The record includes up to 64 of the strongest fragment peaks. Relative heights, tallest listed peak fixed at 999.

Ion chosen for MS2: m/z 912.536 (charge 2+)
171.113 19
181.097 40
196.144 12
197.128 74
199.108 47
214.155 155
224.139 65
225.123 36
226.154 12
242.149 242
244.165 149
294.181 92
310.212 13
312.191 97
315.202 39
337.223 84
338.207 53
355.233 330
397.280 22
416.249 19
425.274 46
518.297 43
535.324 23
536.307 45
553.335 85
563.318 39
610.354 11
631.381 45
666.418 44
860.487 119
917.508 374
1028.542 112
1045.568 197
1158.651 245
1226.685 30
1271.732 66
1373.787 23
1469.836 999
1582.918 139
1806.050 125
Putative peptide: QLLPTLLQGPSIFTAPK
Confidence in the match: firm, 99%
Formula: C86H142N20O23
Monoisotopic mass: 1823.0557 Da
Neutral mass: 1823.057 Da
Peak annotations:
244.165,y2
315.202,y3
416.249,y4
563.318,y5
860.487,y8
917.508,y9
1045.568,y10
1158.651,y11
1271.732,y12
1469.836,y14
1582.918,y15
242.149,b2
355.233,b3
553.335,b5
666.418,b6
226.154,y2-18
1028.542,y10-17
224.139,b2-18
225.123,b2-17
337.223,b3-18
338.207,b3-17
535.324,b5-18
536.307,b5-17
214.155,a2
171.113,int. PT-28
181.097,int. PT-18
199.108,int. PT
294.181,int. LPT-18
312.191,int. LPT
425.274,int. LLPT
610.354,int. PTLLQG

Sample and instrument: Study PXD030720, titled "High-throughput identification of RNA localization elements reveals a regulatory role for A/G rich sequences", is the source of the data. The specimen is from Mus musculus. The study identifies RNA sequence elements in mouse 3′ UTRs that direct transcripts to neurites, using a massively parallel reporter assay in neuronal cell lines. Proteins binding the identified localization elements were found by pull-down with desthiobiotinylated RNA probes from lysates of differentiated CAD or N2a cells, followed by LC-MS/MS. Recorded for this sample: material: RNA pull-down eluate from differentiated neuronal cell lysate; extract: desthiobiotinylated RNA affinity purification. Digested with trypsin. Mass spectrometer used: Q Exactive HF. The software merged each recognised isotope cluster into one peak at charge 1.